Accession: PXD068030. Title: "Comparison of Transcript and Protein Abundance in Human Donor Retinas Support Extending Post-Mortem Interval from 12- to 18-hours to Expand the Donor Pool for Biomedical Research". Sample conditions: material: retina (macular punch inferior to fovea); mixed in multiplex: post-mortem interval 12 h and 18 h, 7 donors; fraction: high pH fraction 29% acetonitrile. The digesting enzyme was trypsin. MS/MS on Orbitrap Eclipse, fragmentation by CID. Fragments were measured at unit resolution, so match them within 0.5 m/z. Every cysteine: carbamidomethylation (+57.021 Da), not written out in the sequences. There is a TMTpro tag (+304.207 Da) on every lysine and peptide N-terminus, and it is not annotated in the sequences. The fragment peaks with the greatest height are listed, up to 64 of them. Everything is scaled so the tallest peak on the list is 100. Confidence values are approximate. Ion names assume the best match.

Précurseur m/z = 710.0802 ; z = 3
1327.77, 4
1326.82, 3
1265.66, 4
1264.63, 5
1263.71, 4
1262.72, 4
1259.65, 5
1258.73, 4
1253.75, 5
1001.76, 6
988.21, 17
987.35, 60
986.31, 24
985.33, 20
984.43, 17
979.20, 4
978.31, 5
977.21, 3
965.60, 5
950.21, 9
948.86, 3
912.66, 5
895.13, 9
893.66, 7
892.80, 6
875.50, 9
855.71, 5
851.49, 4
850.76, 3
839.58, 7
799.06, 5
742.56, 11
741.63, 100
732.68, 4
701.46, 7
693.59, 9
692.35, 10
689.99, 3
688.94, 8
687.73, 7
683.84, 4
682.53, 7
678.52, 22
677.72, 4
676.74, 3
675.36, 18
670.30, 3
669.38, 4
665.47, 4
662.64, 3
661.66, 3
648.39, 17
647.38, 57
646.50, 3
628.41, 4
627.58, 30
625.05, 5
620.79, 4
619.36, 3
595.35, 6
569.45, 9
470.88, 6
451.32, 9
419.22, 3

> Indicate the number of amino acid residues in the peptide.
11 amino acid residues.

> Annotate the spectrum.
451.32 -> y(1), 1253.75 -> y(6), 627.58 -> y(6)^2, 741.63 -> y(8)^2, 799.06 -> y(9)^2, 855.71 -> y(10)^2, 419.22 -> b(1), 647.38 -> b(3), 875.50 -> b(5), 839.58 -> b(10)^2, 619.36 -> a(3), 648.39 -> b(3) M+1

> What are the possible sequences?
NLDPMPSEGKK
Assignment confidence: very strong